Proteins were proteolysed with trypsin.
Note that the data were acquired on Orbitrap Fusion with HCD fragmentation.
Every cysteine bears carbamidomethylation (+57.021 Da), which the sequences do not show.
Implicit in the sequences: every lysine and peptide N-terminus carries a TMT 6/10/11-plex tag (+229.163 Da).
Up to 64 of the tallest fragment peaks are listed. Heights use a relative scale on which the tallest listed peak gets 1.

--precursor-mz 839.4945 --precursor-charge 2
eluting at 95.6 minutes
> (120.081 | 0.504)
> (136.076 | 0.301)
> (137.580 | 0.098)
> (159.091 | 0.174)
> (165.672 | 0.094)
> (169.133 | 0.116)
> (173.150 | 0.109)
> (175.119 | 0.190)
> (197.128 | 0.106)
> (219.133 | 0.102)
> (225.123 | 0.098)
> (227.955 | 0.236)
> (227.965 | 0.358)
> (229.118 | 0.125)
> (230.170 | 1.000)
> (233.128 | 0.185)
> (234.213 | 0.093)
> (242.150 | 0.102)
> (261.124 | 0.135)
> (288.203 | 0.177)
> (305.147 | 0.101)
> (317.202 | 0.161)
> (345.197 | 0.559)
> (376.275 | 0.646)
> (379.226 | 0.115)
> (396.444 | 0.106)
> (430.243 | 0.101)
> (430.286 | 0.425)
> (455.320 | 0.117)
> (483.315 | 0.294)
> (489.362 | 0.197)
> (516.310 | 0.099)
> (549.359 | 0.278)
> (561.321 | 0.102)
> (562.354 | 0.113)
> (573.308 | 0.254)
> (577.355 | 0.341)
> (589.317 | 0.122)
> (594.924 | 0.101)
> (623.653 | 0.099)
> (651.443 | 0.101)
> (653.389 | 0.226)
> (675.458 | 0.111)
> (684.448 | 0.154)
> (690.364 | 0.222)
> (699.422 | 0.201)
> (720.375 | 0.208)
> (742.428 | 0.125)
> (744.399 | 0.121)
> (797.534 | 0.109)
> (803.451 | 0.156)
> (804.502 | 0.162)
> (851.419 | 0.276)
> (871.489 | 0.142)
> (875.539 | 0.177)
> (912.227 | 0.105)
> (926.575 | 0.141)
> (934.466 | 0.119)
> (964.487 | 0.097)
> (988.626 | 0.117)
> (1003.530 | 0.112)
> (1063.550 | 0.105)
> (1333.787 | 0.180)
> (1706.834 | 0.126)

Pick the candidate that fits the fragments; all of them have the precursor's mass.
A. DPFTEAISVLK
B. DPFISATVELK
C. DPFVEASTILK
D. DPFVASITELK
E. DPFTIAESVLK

Candidate E: DPFTIAESVLK.

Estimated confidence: high, 99%
Peak labels:
120.081 Imm-F
230.170 whole tag
317.202 a1
345.197 b1
376.275 y1
489.362 y2
561.321 a3
589.317 b3
675.458 y4
690.364 b4
803.451 b5
804.502 y5
875.539 y6
988.626 y7
1003.530 b7
1333.787 y10